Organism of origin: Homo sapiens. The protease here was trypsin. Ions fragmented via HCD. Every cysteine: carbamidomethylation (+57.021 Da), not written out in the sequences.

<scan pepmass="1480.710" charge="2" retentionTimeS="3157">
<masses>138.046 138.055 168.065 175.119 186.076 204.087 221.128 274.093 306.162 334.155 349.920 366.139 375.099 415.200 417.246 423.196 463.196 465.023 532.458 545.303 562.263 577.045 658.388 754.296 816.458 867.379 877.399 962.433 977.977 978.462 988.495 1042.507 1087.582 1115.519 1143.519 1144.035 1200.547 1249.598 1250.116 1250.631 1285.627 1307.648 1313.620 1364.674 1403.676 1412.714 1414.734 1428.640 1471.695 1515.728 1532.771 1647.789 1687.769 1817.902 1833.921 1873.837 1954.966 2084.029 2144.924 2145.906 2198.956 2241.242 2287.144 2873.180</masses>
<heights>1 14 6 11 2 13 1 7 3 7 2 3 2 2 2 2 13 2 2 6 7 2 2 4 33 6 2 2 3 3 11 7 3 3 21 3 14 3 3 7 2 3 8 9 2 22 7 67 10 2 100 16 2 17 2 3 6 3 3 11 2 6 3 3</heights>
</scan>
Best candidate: FWEVISDEHGIDPAGGYVGDSALQLER (secure)
Modifications: none | Theoretical neutral mass: 2959.3988 Da | Protein match: Tubulin beta-6 chain (TUBB6, Q9BUF5) | Position in protein: 20-46 | Taxon: Homo sapiens | Neutral mass: 2959.405 Da | Stretches of unproven order: F1-W2, I5-D7, P13-A14, G19-D20, S21-A22, L25-E26
Explained peaks: 175.119 y1, 306.162 a2, 334.155 b2, 415.200 int WEV, 417.246 y3, 423.196 int HGID, 463.196 b3, 545.303 y4, 562.263 b4, 658.388 y5, 816.458 y7, 877.399 b7, 977.977 y19(2+), 988.495 y9, 1042.507 y20(2+), 1087.582 y10, 1115.519 a9, 1143.519 b9, 1200.547 b10, 1249.598 y24(2+), 1250.631 y11, 1285.627 a11, 1307.648 y12, 1313.620 b11, 1364.674 y13, 1428.640 b12, 1471.695 parent-18(2+), 1515.728 y15-17, 1532.771 y15, 1647.789 y16, 1817.902 y18, 1873.837 b17, 1954.966 y19, 2084.029 y20, 2144.924 b20